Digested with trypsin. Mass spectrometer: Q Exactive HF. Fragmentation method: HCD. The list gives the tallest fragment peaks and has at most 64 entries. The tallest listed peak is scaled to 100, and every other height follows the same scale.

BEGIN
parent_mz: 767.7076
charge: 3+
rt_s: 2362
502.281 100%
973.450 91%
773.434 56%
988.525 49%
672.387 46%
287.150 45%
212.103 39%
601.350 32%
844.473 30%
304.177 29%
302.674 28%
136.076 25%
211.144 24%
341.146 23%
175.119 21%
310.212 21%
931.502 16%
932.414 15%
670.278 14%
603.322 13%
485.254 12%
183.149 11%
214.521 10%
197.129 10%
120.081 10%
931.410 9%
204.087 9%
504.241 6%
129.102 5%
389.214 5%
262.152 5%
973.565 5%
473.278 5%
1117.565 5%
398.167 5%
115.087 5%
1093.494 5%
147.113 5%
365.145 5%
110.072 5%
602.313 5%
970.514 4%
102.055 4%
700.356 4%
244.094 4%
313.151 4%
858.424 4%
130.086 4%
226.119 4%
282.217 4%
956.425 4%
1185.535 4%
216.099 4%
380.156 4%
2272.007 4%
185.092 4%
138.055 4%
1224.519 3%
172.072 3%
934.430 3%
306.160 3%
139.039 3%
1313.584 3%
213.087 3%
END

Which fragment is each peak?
{"502.281": "y4", "973.450": "b10", "773.434": "y7", "988.525": "y10", "672.387": "y6", "287.150": "b2-NH3", "212.103": "int(PN)", "601.350": "y5", "844.473": "y8", "304.177": "b2", "341.146": "int(PNE)", "175.119": "y1", "931.502": "y9", "485.254": "y4-NH3", "197.129": "int(VP)", "120.081": "immonium F", "1117.565": "y11", "398.167": "int(PNEG)", "970.514": "y10-H2O", "102.055": "immonium E", "700.356": "b7", "244.094": "int(NE)", "858.424": "b9", "226.119": "int(PGA)", "956.425": "b10-NH3", "216.099": "int(GSA)", "185.092": "int(DP-CO)", "172.072": "int(GN)", "306.160": "y2", "1313.584": "b13", "213.087": "int(DP)"}

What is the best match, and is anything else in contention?
FRPGAGNGTDPNEGSATAVPVMR
Posterior probability: 99%

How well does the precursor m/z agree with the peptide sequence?
A theoretical m/z of 767.7062 puts the error at +1.8 ppm.

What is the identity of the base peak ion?
The peak at m/z 502.281 is the ion y4, which here means the last 4 residues (PVMR), charge 1+.

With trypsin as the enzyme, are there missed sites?
Missed sites: 0.

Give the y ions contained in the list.
y1, y2, y4, y5, y6, y7, y8, y9, y10 and y11.